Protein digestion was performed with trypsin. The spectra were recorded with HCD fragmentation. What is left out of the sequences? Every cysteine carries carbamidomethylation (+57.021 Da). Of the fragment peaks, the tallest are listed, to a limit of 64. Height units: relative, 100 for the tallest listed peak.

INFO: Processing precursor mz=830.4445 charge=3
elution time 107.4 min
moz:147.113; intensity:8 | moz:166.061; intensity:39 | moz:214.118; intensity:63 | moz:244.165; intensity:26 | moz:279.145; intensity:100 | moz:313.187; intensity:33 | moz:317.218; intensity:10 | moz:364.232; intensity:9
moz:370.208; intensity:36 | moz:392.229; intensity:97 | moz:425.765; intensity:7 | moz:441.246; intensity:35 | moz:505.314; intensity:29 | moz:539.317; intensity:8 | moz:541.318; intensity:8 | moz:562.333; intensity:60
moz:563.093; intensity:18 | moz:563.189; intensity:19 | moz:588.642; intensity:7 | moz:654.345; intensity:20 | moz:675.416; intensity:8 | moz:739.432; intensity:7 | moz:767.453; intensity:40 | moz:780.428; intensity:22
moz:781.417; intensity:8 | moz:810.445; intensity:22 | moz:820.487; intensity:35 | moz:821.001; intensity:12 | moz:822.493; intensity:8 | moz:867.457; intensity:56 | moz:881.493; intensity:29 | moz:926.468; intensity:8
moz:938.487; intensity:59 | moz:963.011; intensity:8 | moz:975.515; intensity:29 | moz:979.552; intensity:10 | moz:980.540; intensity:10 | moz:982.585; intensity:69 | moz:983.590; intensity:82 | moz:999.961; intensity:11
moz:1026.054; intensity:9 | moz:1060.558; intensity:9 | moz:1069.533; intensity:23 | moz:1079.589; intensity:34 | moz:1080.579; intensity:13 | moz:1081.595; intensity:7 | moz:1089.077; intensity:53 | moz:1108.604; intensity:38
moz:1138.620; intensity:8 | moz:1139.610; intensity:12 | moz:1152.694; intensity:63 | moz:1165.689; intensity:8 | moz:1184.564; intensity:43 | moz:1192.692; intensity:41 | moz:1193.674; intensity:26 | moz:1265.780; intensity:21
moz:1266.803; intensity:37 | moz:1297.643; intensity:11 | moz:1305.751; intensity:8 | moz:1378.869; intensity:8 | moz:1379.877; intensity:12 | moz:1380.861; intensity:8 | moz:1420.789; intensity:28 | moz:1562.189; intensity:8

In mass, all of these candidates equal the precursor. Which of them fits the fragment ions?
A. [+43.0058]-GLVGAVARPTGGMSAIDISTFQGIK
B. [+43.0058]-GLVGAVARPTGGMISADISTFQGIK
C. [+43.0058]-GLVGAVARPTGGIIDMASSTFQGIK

(C)
Counting the matched b and y ions gives 14 for A, 13 for B and 21 for C.

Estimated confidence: very high
Peaks accounted for: 214.118 b2 | 938.487 y9 | 867.457 y8 | 1089.077 y22++ | 1184.564 y11 | 1192.692 b13 | 767.453 b8 | 370.208 b4 | 441.246 b5 | 1079.589 b12 | 313.187 b3 | 975.515 y19++ | 1420.789 b15 | 1069.533 y10 | 780.428 y7 | 1297.643 y12 | 317.218 y3 | 1060.558 y21++ | 1138.620 y23++ | 539.317 internal PTGGII | 1305.751 b14 | 147.113 y1